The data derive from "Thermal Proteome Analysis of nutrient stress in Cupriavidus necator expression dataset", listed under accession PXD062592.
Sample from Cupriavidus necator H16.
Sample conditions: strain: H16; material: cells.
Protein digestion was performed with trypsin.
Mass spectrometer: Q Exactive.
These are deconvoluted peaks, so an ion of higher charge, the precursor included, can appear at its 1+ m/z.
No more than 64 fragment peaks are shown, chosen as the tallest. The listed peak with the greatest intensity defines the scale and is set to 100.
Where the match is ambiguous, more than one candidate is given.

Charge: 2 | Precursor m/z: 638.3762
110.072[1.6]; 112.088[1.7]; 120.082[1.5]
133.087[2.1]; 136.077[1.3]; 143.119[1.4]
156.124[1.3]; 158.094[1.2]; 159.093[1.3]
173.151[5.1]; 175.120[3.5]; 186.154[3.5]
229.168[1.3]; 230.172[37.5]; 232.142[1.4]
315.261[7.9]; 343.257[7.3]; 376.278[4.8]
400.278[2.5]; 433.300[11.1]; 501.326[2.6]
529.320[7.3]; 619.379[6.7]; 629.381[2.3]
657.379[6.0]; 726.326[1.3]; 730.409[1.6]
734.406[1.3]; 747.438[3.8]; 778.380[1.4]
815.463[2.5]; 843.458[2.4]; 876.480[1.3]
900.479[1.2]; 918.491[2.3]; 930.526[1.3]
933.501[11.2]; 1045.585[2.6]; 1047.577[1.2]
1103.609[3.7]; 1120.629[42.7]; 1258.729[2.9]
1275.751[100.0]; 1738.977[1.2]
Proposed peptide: (+229.16)-IGEQWGK(+229.16) [99%]
Formula: C53[13C]8H96N12[15N]2O15
Monoisotopic mass: 1274.7389 Da
Precursor mass error: -0.8 ppm
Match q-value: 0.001
Source protein: Enoyl-[acyl-carrier-protein] reductase [NADH] (fabI2, Q0K0R0)
Protein positions: 84-90
Taxon: Cupriavidus necator
Observed mass: 1274.738 Da
Stretches of unproven order: none
Peak annotations: 159.093 [W immonium], 230.172 [cleaved tag], 315.261 [a1], 343.257 [b1], 376.278 [y1], 400.278 [b2], 433.300 [y2], 501.326 [a3], 529.320 [b3], 619.379 [y3], 629.381 [precursor-18^2+], 657.379 [b4], 730.409 [y4-17], 747.438 [y4], 815.463 [a5], 843.458 [b5], 876.480 [y5], 900.479 [b6], 933.501 [y6], 1275.751 [precursor]